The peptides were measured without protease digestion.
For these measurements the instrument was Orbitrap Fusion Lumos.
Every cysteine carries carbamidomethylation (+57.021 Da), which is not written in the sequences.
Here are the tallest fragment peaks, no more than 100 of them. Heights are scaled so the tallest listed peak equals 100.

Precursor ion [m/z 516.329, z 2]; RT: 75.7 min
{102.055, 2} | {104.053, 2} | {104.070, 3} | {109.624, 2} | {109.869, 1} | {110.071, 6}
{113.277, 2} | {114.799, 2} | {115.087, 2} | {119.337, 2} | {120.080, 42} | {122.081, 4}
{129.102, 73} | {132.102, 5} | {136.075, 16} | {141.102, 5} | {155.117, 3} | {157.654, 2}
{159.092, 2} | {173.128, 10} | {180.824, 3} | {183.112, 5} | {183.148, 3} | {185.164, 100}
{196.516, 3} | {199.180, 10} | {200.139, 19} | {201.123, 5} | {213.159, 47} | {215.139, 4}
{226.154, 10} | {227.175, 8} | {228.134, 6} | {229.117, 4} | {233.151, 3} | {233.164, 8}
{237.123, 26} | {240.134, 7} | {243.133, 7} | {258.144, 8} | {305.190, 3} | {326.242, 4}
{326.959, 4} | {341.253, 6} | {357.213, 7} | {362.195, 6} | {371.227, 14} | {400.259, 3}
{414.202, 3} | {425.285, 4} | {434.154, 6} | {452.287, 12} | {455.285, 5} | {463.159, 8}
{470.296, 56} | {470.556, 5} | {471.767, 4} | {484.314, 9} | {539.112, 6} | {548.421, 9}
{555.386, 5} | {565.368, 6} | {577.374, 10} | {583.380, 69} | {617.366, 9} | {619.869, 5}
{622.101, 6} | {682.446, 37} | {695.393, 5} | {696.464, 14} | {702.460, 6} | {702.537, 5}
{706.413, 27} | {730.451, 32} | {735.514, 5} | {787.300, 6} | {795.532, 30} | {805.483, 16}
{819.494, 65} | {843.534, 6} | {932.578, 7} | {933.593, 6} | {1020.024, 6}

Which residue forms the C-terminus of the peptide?
That is alanine (A).

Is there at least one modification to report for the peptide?
None.

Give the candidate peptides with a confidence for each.
VLLEKVIFA
Reliability: 0.99

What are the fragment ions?
102.06 is immonium E, 120.08 is immonium F, 185.16 is a2, 199.18 is internal-LL-CO, 213.16 is b2, 215.14 is internal-LE-CO, 227.18 is internal-LL, 237.12 is y2, 240.13 is internal-EK-H2O, 243.13 is internal-LE, 258.14 is internal-EK, 326.24 is b3, 341.25 is internal-KVI, 357.21 is internal-EKV, 371.23 is internal-LEK, 455.29 is b4, 470.30 is internal-LEKV, 484.31 is internal-LLEK, 555.39 is a5, 565.37 is b5-H2O, 577.37 is y5, 583.38 is b5, 682.45 is b6, 706.41 is y6, 795.53 is b7, 819.49 is y7, 932.58 is y8